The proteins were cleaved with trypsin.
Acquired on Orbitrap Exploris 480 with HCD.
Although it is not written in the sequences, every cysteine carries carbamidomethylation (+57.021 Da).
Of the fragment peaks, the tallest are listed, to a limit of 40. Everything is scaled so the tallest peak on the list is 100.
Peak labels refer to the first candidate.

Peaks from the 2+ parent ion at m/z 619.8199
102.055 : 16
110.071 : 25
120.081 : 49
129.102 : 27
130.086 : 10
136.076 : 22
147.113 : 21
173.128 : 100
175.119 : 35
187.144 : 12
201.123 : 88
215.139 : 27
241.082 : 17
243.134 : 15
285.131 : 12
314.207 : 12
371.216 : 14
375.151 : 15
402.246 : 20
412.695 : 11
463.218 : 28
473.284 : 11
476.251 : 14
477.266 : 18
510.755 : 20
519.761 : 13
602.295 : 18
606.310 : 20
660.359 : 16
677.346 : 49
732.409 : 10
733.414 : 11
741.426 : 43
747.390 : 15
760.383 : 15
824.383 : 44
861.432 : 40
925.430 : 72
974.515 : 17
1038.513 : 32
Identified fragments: {"a2": 173.13, "b2": 201.12, "y9": 925.43, "y7": 677.35, "y8": 824.38, "y9-CH4SO": 861.43, "y10": 1038.51, "y9++": 463.22, "y1-H2O": 129.10, "int. LT": 215.14, "y1": 147.11, "y6": 606.31, "y10-H2O++": 510.76, "y5": 477.27, "y10-CH4SO": 974.52, "immonium E": 102.06, "y8-CH4SO": 760.38, "y10++": 519.76, "b3": 314.21, "int. LT-CO": 187.14, "y8++": 412.70, "y1-NH3": 130.09}
Rank 1: SLLTM(ox)AEGTTAK
Assignment confidence: 0.99
Formula: C51H91N13O20S; Monoisotopic mass: 1237.6224 Da; Precursor mass error: +2.3 ppm; Intensity explained: 66%; Bond coverage: 7 of 11; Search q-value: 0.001; Protein match: Glyceraldehyde-3-phosphate dehydrogenase (gap, A0A2A2UIN4); Cleavage: one end was not made by the enzyme; Order taken from the database: S1-L2, G8-A11